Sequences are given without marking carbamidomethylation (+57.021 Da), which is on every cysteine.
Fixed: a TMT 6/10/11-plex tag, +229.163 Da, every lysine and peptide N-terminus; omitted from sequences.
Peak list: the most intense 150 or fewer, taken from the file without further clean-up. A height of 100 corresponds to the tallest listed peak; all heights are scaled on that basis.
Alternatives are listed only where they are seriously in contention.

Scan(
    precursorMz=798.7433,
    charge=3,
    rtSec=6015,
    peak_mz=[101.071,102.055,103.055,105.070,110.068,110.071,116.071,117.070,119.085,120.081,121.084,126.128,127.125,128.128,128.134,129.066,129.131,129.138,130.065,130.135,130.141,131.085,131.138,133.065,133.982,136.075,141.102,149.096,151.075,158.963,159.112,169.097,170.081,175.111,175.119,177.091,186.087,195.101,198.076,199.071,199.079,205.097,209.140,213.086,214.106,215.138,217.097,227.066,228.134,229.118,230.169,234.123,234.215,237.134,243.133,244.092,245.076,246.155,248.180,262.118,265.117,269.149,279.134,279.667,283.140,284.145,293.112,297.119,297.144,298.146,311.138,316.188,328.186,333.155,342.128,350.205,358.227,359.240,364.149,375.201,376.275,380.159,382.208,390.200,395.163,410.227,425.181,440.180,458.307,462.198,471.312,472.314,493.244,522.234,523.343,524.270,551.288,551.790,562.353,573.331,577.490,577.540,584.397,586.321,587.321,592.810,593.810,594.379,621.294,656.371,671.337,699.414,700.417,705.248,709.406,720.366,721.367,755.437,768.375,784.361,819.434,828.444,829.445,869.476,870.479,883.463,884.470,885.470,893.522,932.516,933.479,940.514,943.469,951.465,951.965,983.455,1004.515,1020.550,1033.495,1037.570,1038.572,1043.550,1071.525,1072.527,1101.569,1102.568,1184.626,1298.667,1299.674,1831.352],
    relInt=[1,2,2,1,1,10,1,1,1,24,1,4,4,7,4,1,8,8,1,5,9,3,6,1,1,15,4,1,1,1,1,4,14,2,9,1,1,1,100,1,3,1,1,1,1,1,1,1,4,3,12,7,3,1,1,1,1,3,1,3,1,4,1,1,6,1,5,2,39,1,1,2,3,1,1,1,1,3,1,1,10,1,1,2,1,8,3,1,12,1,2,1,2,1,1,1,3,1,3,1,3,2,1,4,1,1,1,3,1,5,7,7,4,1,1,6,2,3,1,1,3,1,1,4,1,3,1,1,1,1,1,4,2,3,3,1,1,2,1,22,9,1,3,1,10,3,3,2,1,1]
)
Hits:
#1 CPVLEDQLVDLVVYAM(+15.99)ER, 90%
Modifications: oxidation on M16
Error: -3.9 ppm
Backbone bonds with an ion: 10 of 17
Protein match: Mediator of RNA polymerase II transcription subunit 23 (Med23, Q80YQ2)
Protein positions: 297-314
Species: Mus musculus
Observed mass: 2393.208 Da
Order not fixed by the main ion series: P2-V3, V9-V12, V13-Y14, A15-E17
Assigned peaks:
imm. Q	101.071
imm. E	102.055
tag reporter	126.128
tag reporter	127.125
tag reporter	128.128
tag reporter	128.134
tag reporter	129.131
tag reporter	129.138
tag reporter	130.135
tag reporter	130.141
tag reporter	131.138
imm. Y	136.075
y1	175.119
y3-H2O(2+)	217.097
tag ion	230.169
b1	390.200
y4	522.234
b3	586.321
b3+i	587.321
y5-CH4SO	621.294
b4	699.414
b4+i	700.417
y6-CH4SO	720.366
y6-CH4SO+i	721.367
y6	784.361
y7-CH4SO	819.434
b5	828.444
b5+i	829.445
y8-CH4SO	932.516
b6	943.469
b7	1071.525
b7+i	1072.527
b8	1184.626

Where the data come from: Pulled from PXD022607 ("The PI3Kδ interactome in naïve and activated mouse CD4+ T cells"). The sample was taken from Mus musculus. Experimental condition: material: CD4+ T cell blasts; extract: streptavidin affinity purification; mixed: p110δ-AviTag vs control pull-down, unstimulated vs TCR-stimulated. Digestion was done with trypsin. Run on Q Exactive Plus, fragmented with HCD.